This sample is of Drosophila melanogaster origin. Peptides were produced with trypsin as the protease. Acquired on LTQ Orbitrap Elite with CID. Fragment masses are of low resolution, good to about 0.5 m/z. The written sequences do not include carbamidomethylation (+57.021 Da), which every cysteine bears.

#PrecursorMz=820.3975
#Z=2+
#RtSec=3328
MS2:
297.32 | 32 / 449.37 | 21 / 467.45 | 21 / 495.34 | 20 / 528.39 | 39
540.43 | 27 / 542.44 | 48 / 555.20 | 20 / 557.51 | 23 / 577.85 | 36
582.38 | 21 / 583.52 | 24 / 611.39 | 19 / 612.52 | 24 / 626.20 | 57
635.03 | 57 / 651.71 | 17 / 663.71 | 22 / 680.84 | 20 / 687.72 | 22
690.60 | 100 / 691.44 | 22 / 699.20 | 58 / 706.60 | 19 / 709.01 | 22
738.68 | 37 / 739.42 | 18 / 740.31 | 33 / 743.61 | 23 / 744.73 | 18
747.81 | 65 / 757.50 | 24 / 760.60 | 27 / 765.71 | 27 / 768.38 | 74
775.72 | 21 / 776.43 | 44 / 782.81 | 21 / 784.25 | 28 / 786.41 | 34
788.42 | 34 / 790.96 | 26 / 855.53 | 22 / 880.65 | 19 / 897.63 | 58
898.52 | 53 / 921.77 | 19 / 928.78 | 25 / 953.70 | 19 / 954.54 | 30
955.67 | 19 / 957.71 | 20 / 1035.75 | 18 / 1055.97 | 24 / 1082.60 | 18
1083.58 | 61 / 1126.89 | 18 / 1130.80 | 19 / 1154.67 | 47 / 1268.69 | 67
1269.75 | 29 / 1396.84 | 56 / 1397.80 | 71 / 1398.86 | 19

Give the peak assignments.
557.51: y5
743.61: y7
495.34: b5
582.38: b6
768.38: b7
897.63: b8
449.37: b8²⁺
954.54: b9
1083.58: b10
542.44: b10²⁺
1154.67: b11
577.85: b11²⁺
1268.69: b12
635.03: b12²⁺
1396.84: b13
699.20: b13²⁺
540.43: y5-NH3
855.53: y8-NH3
467.45: a5
955.67: b9+i
1269.75: b12+i

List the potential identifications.
RGGSHSWEGEANKPK
Estimated confidence: almost certain

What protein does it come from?
Period circadian protein (per, P07663), residues 823 to 837 (other genes whose proteins hold it: 1).

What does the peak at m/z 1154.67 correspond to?
m/z 1154.67 represents b11, namely the first 11 residues (RGGSHSWEGEA), charge 1+.